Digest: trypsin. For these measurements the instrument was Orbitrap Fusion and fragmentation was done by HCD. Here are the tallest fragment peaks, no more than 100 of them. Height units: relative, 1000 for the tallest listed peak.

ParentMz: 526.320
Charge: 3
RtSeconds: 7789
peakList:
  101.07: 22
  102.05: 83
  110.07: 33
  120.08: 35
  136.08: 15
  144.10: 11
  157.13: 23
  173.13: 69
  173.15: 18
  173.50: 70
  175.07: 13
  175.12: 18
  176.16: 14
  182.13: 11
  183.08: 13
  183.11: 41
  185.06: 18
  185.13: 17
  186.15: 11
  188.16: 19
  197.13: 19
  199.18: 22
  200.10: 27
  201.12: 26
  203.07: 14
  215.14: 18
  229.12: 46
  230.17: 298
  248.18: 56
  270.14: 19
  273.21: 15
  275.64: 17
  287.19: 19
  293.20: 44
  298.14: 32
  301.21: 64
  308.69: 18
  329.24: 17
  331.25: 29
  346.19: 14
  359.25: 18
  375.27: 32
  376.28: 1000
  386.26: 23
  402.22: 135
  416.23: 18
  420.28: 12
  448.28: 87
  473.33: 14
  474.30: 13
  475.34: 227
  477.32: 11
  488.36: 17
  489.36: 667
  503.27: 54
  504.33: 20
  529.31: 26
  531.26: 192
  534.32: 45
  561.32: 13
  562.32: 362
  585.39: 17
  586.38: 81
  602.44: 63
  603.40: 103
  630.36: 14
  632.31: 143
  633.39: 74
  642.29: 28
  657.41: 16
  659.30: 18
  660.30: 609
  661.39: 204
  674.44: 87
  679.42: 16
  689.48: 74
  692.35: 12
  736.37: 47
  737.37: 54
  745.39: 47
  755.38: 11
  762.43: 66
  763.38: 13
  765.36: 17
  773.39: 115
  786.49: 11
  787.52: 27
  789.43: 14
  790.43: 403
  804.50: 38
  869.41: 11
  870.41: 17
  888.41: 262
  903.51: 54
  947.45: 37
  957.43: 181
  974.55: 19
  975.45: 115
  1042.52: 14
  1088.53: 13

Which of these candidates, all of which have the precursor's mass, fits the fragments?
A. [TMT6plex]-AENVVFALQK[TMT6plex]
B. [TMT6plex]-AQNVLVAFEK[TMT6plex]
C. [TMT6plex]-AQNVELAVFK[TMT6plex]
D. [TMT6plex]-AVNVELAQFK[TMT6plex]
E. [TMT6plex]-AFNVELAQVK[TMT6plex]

Option E.

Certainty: confident
Ion assignments: imm(Q) 101.07, imm(E) 102.05, imm(F) 120.08, intact tag 230.17, a1 273.21, b1 301.21, y1-NH3 359.25, y1 376.28, a2 420.28, b2 448.28, y2 475.34, a3 534.32, b3 562.32, y3-H2O 585.39, y3-NH3 586.38, y3 603.40, y9-NH3^2 630.36, a4 633.39, y4-NH3 657.41, b4 661.39, y4 674.44, a5 762.43, y5 787.52, b5 790.43, b6 903.51, b7 974.55
Likely co-fragmented peptide: [TMT6plex]-GDEELDSLIK[TMT6plex]/3 at m/z 526.30, with b2 402.22, y2 489.36, b3 531.26, y3 602.44, b4 660.30, y4 689.48, b5 773.39, y5 804.50, b6 888.41, b7 975.45, b8 1088.53